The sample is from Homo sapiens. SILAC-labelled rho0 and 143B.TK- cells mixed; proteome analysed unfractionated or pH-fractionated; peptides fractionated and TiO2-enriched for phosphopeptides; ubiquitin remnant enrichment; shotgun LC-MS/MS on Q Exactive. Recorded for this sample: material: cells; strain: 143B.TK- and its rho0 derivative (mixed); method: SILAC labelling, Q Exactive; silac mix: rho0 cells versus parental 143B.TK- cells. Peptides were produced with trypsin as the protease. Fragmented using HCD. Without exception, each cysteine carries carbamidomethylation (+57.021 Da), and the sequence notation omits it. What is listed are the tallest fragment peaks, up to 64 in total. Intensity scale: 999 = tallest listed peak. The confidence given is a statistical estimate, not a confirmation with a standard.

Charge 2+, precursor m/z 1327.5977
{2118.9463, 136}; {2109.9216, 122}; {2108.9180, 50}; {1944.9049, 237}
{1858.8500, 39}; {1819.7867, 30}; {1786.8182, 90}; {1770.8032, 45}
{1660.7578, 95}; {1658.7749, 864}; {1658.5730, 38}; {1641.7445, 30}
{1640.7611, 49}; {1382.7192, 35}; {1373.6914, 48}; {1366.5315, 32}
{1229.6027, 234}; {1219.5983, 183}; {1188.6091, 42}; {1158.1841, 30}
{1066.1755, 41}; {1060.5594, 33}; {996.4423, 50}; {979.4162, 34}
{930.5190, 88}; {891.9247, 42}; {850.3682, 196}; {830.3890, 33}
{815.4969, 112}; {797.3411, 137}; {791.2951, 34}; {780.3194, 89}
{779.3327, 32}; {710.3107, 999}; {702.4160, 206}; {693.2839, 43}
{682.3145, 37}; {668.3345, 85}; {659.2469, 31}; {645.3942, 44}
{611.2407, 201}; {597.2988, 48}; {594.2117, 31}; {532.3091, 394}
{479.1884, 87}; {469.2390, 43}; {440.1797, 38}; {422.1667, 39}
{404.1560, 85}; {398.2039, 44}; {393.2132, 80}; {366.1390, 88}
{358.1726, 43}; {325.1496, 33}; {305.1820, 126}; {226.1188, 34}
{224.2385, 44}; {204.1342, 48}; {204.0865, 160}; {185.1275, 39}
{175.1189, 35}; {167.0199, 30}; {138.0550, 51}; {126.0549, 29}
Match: [Gln->pyro-Glu]-QGPSSGNVSAQPEEDEEDLGIGGLTGK (fairly confident, 90%)
Modified residues: cyclisation to pyroglutamate on the N-terminus; Elemental formula: C109H172N30O47; Monoisotopic mass: 2653.1991 Da; Precursor error: -6.9 ppm; Backbone bonds with an ion: 14 of 26; Protein's organism: Homo sapiens; Precursor neutral mass: 2653.181 Da
Marked peaks: {"y2": 204.1342, "int QP": 226.1188, "y3": 305.1820, "int SGNV": 358.1726, "b5-H2O": 422.1667, "b5": 440.1797, "b6-H2O": 479.1884, "y6": 532.3091, "b7-NH3": 594.2117, "b7": 611.2407, "y7": 645.3942, "a8": 682.3145, "b8-NH3": 693.2839, "y8": 702.4160, "b8": 710.3107, "b9-H2O": 779.3327, "b9-NH3": 780.3194, "b9": 797.3411, "y9": 815.4969, "b10-H2O": 850.3682, "y10": 930.5190, "b11-NH3": 979.4162, "b11": 996.4423, "y12": 1188.6091, "y16-H2O": 1640.7611, "y16-NH3": 1641.7445, "y16": 1658.7749, "y17": 1786.8182, "y19": 1944.9049}